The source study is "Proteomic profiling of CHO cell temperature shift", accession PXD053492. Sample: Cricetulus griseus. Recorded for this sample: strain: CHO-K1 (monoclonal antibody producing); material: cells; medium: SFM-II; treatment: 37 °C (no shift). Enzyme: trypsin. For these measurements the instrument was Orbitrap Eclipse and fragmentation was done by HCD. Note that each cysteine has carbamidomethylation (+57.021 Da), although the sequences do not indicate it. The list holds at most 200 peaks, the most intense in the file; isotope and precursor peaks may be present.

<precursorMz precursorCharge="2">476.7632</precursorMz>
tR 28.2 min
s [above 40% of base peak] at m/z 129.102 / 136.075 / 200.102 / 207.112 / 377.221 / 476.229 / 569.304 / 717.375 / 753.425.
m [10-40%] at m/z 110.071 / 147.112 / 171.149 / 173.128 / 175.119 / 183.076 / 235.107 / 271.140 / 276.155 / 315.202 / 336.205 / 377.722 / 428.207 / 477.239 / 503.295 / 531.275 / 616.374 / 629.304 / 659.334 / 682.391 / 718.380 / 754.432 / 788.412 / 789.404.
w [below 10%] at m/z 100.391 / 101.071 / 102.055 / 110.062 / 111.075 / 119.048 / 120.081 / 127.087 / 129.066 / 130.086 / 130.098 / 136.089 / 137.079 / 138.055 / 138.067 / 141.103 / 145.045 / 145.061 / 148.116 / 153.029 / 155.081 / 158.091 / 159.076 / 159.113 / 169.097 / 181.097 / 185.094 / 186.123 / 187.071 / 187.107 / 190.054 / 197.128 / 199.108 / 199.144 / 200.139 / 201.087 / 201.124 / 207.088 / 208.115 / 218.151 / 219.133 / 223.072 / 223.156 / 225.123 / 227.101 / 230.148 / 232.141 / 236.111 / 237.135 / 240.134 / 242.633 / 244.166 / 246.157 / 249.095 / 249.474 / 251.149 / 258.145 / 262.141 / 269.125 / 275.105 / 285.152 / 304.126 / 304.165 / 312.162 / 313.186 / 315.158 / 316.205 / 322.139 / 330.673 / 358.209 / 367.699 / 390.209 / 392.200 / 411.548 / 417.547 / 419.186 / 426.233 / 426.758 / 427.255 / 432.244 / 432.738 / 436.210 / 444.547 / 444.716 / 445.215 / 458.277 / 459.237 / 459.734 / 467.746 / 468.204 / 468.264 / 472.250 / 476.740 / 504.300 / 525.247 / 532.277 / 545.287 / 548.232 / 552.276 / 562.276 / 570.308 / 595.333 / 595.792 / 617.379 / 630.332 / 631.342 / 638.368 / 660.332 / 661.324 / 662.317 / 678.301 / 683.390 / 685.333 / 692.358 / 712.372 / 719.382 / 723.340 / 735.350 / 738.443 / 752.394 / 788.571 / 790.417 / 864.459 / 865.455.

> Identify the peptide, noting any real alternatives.
AQALPNGGPK - 0.99

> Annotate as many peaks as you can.
y(1) at 147.112, y(2) at 244.166, y(4) at 358.209, y(5) at 472.250, y(6) at 569.304, y(6)^2 at 285.152, y(7) at 682.391, y(8) at 753.425, y(8)^2 at 377.221, b(2) at 200.102, b(3) at 271.140, y(1)-18 at 129.102, y(1)-17 at 130.086, y(6)-17 at 552.276, y(9)-17 at 864.459, y(9)-17^2 at 432.738, b(2)-17 at 183.076, b(9)-18 at 788.412, internal-PNG at 269.125, internal-QAL at 313.186, Q immonium at 101.071, y(1) 13C at 148.116, y(8)^2 13C at 377.722, y(6) 13C at 570.308, y(7) 13C at 683.390, y(8) 13C at 754.432, y(9)-17 13C at 865.455
Probable co-eluting peptide: YASVSEPAK, 2+, precursor 476.24. Ions: y(2) at 218.151, b(2) at 235.107, y(3) at 315.202, b(3) at 322.139, y(5) at 531.275, y(7) at 717.375